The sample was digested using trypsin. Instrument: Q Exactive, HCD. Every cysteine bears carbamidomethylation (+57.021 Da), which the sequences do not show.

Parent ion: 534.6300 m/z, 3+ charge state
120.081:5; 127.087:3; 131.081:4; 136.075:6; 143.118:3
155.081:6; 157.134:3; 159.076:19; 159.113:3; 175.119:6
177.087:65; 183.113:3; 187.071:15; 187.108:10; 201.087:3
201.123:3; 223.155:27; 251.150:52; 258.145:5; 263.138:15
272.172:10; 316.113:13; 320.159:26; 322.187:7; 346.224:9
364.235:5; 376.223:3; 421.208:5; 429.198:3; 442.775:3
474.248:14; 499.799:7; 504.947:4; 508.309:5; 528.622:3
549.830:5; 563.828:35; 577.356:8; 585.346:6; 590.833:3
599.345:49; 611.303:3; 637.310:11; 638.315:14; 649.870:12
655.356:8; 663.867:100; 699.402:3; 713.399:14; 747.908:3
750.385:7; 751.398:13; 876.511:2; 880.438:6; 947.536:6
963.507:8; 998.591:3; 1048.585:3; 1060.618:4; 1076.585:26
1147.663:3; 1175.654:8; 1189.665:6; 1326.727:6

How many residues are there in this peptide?
A total of 15 residues.

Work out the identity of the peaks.
y2-H2O = 159.076 | internal VS-CO = 159.113 | y2 = 177.087 | internal VS = 187.108 | internal AE = 201.087 | a2 = 223.155 | b2 = 251.150 | y3-H2O = 258.145 | b3-H2O = 346.224 | b3 = 364.235 | b8++ = 442.775 | b9++ = 499.799 | precursor-H2O+++ = 528.622 | b10++ = 563.828 | b5 = 577.356 | b11-NH3++ = 590.833 | b11++ = 599.345 | b12-NH3++ = 655.356 | b12++ = 663.867 | b13++ = 713.399 | b14-H2O++ = 747.908 | b9 = 998.591 | b12 = 1326.727

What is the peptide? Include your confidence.
1. HLLGRPPINQAEVSA: 99%

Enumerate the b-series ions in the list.
b2, b3, b5, b8, b9, b10, b11, b12 and b13.

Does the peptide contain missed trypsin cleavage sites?
Zero missed sites.

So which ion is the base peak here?
The m/z 663.867 peak is b12++, meaning the first 12 residues (HLLGRPPINQAE), charge 2+.